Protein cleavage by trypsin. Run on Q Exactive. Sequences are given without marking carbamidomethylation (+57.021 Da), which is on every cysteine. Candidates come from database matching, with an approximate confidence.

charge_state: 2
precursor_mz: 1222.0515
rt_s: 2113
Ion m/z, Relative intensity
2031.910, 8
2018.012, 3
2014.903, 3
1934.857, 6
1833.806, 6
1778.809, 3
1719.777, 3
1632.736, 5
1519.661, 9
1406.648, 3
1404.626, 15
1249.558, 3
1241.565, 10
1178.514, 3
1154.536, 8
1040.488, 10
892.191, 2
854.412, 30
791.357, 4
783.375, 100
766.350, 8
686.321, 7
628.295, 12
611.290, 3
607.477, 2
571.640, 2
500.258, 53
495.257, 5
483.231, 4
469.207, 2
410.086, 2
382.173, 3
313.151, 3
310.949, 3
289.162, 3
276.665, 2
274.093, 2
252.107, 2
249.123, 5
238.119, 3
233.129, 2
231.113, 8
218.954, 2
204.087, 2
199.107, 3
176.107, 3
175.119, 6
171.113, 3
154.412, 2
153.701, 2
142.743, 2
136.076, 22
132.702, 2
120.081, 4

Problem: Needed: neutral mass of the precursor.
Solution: 2442.088 Da = 2 × (m/z − 1.00728).

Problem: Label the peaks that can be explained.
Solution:
y(1) +R 175.119
y(2) +N 289.162
y(4) +PN 500.258
y(6) +GE 686.321
y(7) +P 783.375
y(8) +A 854.412
y(9) +W 1040.488
y(10) +N 1154.536
y(11) +S 1241.565
y(12) +Y 1404.626
y(13) +D 1519.661
y(14) +L 1632.736
y(15) +S 1719.777
y(17) +GG 1833.806
y(18) +T 1934.857
y(19) +P 2031.910
b(2) +FT 249.123
y(4)-17 483.231
y(5)-18 611.290
y(7)-17 766.350
y(19)-17 2014.903
b(2)-18 231.113
int(PT-28) 171.113
int(PT) 199.107
int(PTGG) 313.151
imm(F) 120.081
imm(Y) 136.076

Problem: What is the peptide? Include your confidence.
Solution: FTYPTGGSLDYSNWAPGEPNNR (confident, 99%)